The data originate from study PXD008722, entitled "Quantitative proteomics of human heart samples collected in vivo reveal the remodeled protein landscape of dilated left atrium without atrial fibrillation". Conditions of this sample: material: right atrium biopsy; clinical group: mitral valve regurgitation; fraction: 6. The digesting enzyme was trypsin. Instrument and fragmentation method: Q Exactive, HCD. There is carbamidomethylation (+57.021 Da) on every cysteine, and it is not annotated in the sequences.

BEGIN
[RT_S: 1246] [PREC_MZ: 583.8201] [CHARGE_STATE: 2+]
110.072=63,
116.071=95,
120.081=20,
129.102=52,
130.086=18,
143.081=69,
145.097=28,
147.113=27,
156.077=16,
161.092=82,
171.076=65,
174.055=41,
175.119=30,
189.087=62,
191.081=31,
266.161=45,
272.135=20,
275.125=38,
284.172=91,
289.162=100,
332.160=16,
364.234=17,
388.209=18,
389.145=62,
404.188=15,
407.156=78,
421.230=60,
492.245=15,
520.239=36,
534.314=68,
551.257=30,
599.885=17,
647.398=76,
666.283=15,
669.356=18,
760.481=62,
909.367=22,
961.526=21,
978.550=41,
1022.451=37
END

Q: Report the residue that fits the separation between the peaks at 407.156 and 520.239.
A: The distance between the peaks is 113.083, which fits the residue mass of leucine or isoleucine (L/I), 113.084.

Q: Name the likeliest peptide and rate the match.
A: STW[Dioxidation]LILHHK
Estimated probability: 90%

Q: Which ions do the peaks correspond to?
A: 110.072 = imm(H); 129.102 = y1-H2O; 130.086 = y1-NH3; 147.113 = y1; 161.092 = a2; 171.076 = b2-H2O; 189.087 = b2; 266.161 = y2-H2O; 275.125 = int HH; 284.172 = y2; 332.160 = int W[Dioxidation]L; 364.234 = int ILH; 388.209 = int LHH; 389.145 = b3-H2O; 407.156 = b3; 421.230 = y3; 492.245 = a4; 520.239 = b4; 534.314 = y4; 647.398 = y5; 760.481 = y6; 961.526 = y7-NH3; 978.550 = y7